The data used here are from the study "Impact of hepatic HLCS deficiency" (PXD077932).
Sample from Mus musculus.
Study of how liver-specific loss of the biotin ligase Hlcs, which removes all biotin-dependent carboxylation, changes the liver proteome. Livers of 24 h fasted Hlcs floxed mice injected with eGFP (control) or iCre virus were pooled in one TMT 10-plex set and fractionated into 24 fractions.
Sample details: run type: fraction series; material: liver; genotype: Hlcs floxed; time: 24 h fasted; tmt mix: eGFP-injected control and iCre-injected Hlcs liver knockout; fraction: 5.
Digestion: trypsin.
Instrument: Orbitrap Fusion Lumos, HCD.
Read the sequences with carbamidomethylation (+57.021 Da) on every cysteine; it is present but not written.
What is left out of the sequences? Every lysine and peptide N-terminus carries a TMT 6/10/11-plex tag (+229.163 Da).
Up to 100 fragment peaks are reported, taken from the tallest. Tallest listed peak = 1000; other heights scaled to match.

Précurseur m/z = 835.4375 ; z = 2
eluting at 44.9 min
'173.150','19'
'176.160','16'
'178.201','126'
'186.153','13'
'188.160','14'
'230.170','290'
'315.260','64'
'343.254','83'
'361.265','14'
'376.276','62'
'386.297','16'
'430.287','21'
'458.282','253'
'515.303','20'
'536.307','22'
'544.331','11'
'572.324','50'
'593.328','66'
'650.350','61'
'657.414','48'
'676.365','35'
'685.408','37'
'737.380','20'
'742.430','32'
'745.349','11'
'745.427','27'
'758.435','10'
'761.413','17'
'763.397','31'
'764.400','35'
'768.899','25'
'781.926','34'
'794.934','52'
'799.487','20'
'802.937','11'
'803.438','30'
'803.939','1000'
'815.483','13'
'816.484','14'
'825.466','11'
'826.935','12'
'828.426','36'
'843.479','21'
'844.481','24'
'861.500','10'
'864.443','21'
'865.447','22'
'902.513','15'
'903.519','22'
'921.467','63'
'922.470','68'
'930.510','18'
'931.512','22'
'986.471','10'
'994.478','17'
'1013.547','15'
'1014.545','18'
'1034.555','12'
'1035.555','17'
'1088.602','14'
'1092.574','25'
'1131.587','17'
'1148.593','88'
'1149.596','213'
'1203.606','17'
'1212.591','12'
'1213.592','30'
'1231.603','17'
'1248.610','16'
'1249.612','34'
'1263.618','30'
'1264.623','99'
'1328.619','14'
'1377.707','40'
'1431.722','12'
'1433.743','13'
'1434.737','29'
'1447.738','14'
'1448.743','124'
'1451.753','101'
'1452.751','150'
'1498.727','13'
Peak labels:
376.276  y1+
536.307  y2+
593.328  y3+
1212.591  y10+
343.254  b1+
458.282  b2+
515.303  b3+
572.324  b4+
685.408  b5+
742.430  b6+
843.479  b7+
930.510  b8+
676.365  y4-CH4SO+
763.397  y5-CH4SO+
864.443  y6-CH4SO+
921.467  y7-CH4SO+
1034.555  y8-CH4SO+
1148.593  y10-CH4SO+
1263.618  y11-CH4SO+
825.466  b7-H2O+
1013.547  b9-CH4SO+
315.260  a1+
430.287  a2+
544.331  a4+
657.414  a5+
815.483  a7+
902.513  a8+
803.438  precursor-CH4SO++
230.170  tag ion
865.447  y6-CH4SO+ isotope
922.470  y7-CH4SO+ isotope
1014.545  b9-CH4SO+ isotope
Top candidate: LN(deam)GGLGTSM(ox)GCK
Assignment confidence: 99%
Also possible: n/a
Mods: deamidation on N2 and oxidation on M9
Chemical formula: C63[13C]8H122N16[15N]2O23S2
Monoisotopic mass: 1668.8581 Da
Precursor error: +1.4 ppm
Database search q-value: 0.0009
Order not shown by the fragments: none